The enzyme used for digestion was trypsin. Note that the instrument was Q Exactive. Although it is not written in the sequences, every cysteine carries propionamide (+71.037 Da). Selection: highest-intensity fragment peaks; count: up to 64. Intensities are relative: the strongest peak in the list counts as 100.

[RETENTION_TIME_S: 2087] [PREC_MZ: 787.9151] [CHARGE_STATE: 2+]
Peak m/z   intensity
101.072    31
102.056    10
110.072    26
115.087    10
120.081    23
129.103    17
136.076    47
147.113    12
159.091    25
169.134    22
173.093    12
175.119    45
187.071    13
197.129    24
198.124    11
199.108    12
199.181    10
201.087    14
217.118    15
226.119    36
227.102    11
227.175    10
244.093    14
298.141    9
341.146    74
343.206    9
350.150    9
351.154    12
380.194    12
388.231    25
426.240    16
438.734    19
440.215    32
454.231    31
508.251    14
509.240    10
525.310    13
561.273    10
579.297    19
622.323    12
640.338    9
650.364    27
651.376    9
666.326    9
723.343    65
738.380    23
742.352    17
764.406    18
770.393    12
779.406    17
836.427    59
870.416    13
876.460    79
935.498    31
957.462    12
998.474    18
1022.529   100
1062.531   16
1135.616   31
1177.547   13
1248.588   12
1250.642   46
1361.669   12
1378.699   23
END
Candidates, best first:
1. VPQDISVIGYDNVR - 99%
Backbone bonds with an ion: 11 of 13 | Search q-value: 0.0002 | Residues whose order the peaks leave open: Y10-D11, N12-V13
Peak identities:
| m/z | ion |
|---|---|
| 175.119 | y1 |
| 388.231 | y3 |
| 666.326 | y5 |
| 723.343 | y6 |
| 836.427 | y7 |
| 935.498 | y8 |
| 1022.529 | y9 |
| 1135.616 | y10 |
| 1250.642 | y11 |
| 1378.699 | y12 |
| 738.380 | y13^2 |
| 197.129 | b2 |
| 440.215 | b4 |
| 640.338 | b6 |
| 1361.669 | y12-NH3 |
| 622.323 | b6-H2O |
| 169.134 | a2 |
| 779.406 | prec-NH3^2 |
| 198.124 | internal-PQ-CO |
| 226.119 | internal-PQ |
| 244.093 | internal-QD |
| 341.146 | internal-PQD |
| 454.231 | internal-PQDI |
| 101.072 | imm. Q |
| 136.076 | imm. Y |